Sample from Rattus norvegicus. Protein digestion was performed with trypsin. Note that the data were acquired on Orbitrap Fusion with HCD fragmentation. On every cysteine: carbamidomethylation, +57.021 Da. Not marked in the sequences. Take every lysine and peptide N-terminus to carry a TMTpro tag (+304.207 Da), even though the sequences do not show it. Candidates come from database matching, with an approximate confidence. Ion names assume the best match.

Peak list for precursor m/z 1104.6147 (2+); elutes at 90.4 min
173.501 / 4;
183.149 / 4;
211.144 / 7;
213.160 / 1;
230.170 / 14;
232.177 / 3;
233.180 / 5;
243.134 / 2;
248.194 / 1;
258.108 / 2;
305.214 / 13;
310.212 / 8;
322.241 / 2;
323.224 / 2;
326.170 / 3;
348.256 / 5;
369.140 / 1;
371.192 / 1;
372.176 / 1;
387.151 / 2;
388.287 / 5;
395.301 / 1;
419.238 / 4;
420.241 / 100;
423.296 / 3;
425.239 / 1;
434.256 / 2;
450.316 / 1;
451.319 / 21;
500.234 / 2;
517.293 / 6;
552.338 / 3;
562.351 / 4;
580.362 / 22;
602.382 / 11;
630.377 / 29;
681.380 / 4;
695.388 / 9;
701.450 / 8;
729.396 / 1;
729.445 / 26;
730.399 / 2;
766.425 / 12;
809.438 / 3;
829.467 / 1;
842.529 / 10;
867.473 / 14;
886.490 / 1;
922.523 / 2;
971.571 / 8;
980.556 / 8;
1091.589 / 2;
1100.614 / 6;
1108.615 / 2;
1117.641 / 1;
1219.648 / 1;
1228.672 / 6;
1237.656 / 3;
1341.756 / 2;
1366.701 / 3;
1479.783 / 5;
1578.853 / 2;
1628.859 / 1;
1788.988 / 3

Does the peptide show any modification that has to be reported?
No, none to report.

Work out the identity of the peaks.
451.32 -> y1, 580.36 -> y2, 695.39 -> y3, 766.43 -> y4, 867.47 -> y5, 980.56 -> y6, 1108.62 -> y7, 1237.66 -> y8, 1366.70 -> y9, 1479.78 -> y10, 1578.85 -> y11, 1788.99 -> y13, 420.24 -> b1, 517.29 -> b2, 630.38 -> b3, 729.45 -> b4, 842.53 -> b5, 971.57 -> b6, 1100.61 -> b7, 1228.67 -> b8, 1341.76 -> b9, 1628.86 -> b12, 562.35 -> y2-H2O, 1091.59 -> y7-NH3, 1219.65 -> y8-H2O, 886.49 -> y13-NH3++, 602.38 -> a3, 701.45 -> a4, 183.15 -> int(PL-CO), 211.14 -> int(PL), 213.16 -> int(LV), 243.13 -> int(LE), 258.11 -> int(EQ), 310.21 -> int(PLV), 369.14 -> int(EEQ-H2O), 371.19 -> int(EQL), 372.18 -> int(LEE), 387.15 -> int(EEQ), 423.30 -> int(PLVL), 500.23 -> int(LEEQ), 552.34 -> int(PLVLE), 681.38 -> int(PLVLEE), 305.21 -> cleaved tag

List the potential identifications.
DPLVLEEQLTADEK
Confidence: confident
Close rivals: none close